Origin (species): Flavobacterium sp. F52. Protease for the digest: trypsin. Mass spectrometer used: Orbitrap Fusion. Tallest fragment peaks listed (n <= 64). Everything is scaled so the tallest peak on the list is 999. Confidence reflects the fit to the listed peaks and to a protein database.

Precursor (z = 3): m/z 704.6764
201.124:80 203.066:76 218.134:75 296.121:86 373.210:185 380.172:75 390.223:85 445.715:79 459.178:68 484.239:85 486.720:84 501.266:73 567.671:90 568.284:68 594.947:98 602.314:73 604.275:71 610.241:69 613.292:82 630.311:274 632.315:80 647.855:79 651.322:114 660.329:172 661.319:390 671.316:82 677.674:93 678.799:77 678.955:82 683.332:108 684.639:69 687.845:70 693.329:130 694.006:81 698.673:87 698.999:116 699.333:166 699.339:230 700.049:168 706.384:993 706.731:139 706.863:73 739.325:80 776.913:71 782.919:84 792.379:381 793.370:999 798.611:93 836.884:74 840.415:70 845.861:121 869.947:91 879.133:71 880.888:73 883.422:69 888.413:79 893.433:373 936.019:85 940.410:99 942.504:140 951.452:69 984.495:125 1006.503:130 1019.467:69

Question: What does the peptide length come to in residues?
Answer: Peptide length = 18 residues.

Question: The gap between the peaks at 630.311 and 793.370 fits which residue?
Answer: It works out to 163.059, which fits tyrosine (Y) (residue mass 163.063).

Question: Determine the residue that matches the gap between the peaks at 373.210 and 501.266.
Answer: Between the peaks lies a gap of 128.056, matching glutamine (Q), for which the residue mass is 128.059.

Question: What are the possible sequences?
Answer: {"KGSDELYPESITYQQPEK": "99%"}

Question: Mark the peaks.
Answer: y3 at 373.210, b8++ at 445.715, y4-NH3 at 484.239, y4 at 501.266, a6 at 602.314, b6-NH3 at 613.292, b6 at 630.311, y11-H2O++ at 651.322, y11++ at 660.329, parent-H2O+++ at 698.673, parent-NH3+++ at 698.999, parent-NH3+++ iso1 at 699.333, parent-NH3+++ iso1 at 699.339, y6 at 792.379, b7 at 793.370, y7 at 893.433, y8 at 1006.503, b9 at 1019.467